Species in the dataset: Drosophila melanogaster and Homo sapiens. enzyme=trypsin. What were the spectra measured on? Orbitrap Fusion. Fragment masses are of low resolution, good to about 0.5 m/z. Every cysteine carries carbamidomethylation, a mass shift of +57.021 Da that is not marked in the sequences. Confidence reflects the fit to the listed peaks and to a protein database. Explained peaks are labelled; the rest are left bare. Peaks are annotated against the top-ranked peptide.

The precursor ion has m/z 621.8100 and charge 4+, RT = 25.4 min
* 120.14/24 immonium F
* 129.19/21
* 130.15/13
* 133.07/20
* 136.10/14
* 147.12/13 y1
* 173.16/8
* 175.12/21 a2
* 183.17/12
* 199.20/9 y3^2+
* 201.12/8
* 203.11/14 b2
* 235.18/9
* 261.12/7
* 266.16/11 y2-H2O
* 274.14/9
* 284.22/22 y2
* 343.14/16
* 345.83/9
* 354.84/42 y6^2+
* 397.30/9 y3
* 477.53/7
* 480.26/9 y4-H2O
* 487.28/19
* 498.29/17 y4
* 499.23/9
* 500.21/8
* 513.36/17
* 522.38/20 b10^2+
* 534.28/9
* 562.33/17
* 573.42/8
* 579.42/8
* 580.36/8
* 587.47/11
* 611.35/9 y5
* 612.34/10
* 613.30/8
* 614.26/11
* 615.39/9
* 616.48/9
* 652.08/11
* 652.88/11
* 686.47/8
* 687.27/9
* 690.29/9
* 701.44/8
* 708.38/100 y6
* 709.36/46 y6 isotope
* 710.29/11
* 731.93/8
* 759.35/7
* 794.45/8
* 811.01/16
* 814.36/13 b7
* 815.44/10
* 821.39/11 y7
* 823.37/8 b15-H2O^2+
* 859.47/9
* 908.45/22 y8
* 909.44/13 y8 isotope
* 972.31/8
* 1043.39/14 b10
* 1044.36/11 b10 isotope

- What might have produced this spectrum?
  MAFQHQAGTAMECLSIPITLHK (confidence 99%)

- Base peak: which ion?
  mz=708.38; ion=y6; description=the last 6 residues (PITLHK), charge 1+

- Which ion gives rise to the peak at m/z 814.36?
  You are looking at b7 at m/z 814.36, which corresponds to the first 7 residues (MAFQHQA), charge 1+.